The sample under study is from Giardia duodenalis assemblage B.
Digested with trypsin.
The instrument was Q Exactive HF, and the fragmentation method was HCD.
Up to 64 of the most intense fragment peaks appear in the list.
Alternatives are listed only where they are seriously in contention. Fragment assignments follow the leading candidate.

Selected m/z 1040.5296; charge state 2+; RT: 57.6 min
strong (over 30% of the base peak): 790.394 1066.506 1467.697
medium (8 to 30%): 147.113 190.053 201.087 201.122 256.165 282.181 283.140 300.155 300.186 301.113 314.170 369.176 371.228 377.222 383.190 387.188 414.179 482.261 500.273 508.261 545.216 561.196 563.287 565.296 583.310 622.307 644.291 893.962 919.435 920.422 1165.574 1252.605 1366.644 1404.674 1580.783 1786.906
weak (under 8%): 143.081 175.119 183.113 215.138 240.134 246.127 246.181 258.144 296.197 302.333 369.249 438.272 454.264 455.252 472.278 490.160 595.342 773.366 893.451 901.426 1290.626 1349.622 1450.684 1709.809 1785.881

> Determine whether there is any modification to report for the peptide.
No modifications to list.

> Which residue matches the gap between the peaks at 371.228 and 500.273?
Gap: 129.045 | Match: glutamate (E) | Residue mass: 129.043

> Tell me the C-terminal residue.
Lysine, K.

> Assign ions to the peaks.
147.113 (y1 +K), 246.181 (y2 +V), 377.222 (y3 +M), 508.261 (y4 +M), 622.307 (y5 +N), 790.394 (y7 +PA), 919.435 (y8 +E), 1066.506 (y9 +F), 1165.574 (y10 +V), 1252.605 (y11 +S), 1366.644 (y12 +N), 1467.697 (y13 +T), 1580.783 (y14 +L), 1709.809 (y15 +E), 201.122 (b2 +LS), 371.228 (b4 +VA), 500.273 (b5 +E), 773.366 (y7-NH3), 901.426 (y8-H2O), 1349.622 (y12-NH3), 1450.684 (y13-NH3), 183.113 (b2-H2O), 282.181 (b3-H2O), 482.261 (b5-H2O), 595.342 (b6-H2O), 472.278 (a5), 201.087 (internal AE), 215.138 (internal LT), 240.134 (internal SVA-H2O), 258.144 (internal SVA), 283.140 (internal PAN), 300.155 (internal VAE), 314.170 (internal AEL), 387.188 (internal SVAE), 414.179 (internal PANM), 644.291 (internal PANMMV)

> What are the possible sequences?
LSVAELTNSVFEPANMMVK, probability 99%